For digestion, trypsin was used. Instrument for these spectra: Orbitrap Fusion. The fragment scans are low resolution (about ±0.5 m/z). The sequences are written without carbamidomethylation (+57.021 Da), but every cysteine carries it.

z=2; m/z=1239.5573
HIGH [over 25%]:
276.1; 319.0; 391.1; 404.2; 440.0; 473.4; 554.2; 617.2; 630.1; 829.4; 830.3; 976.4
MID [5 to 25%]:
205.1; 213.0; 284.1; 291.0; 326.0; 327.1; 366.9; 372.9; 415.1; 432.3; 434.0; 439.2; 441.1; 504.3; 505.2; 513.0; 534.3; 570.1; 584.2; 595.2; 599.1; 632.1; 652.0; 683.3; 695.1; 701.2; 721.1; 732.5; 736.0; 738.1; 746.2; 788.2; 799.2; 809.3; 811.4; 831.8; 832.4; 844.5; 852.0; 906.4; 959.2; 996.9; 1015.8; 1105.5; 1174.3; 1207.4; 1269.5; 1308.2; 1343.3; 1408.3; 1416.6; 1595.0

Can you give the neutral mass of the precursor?
The neutral mass is 2477.100 Da, from (m/z − 1.00728) × 2.

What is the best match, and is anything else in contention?
GM(+15.99)NLTDGEGTAFYEFPDILDEK
Confidence: almost certain, 99%

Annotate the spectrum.
276.1 (y2), 391.1 (y3), 504.3 (y4), 617.2 (y5), 732.5 (y6), 829.4 (y7), 976.4 (y8), 1105.5 (y9), 205.1 (b2), 319.0 (b3), 432.3 (b4), 811.4 (y7-H2O), 415.1 (b4-NH3), 630.1 (b6-H2O), 291.0 (a3), 404.2 (a4), 505.2 (a5), 830.3 (y7 iso1)

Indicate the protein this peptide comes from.
heme oxygenase (biliverdin-producing) (Tery_0335, Q119L5), residues 145 to 166.